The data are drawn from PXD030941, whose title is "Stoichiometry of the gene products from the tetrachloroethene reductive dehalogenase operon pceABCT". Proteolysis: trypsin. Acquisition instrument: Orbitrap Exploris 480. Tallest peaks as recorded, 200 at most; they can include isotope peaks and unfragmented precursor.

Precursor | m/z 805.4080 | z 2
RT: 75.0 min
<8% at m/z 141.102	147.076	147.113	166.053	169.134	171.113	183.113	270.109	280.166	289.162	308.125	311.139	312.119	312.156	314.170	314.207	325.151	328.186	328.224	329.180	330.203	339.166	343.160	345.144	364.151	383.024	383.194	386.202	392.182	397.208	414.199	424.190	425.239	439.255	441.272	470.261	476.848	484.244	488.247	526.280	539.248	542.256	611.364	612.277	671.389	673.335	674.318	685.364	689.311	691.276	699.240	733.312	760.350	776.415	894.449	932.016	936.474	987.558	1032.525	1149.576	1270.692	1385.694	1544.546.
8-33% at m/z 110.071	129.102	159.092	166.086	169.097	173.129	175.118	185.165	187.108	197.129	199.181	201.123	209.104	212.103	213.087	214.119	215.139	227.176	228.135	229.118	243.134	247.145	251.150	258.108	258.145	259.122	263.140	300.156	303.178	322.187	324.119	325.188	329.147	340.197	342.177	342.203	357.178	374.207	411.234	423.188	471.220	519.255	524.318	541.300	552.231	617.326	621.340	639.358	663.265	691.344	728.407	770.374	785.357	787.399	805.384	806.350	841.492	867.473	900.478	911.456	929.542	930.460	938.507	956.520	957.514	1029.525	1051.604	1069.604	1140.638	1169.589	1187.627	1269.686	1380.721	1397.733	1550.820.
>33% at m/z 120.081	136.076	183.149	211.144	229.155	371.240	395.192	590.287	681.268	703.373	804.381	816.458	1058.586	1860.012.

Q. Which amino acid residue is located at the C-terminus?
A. R, arginine.

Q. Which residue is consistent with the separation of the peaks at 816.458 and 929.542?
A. Observed difference: 113.084. Matching residue: leucine or isoleucine (L/I). Residue mass: 113.084.

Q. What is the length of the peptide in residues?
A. Residues: 15.

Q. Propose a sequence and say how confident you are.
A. [-17.0265]-QPDVEELIIATDAGR
Posterior probability: 99%
Also possible: nothing close

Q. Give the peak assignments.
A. 703.373 y7, 395.192 a4, 1058.586 y10, 816.458 y8, 681.268 b6, 590.287 y6, 423.188 b4, 1187.627 y11, 175.118 y1, 929.542 y9, 552.231 b5, 303.178 y3, 519.255 y5, 324.119 b3, 663.265 b6-H2O, 685.364 y7-H2O, 312.156 int PDV, 424.190 b4 M+1

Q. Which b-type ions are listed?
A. b3, b4, b5 and b6.

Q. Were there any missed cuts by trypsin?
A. No.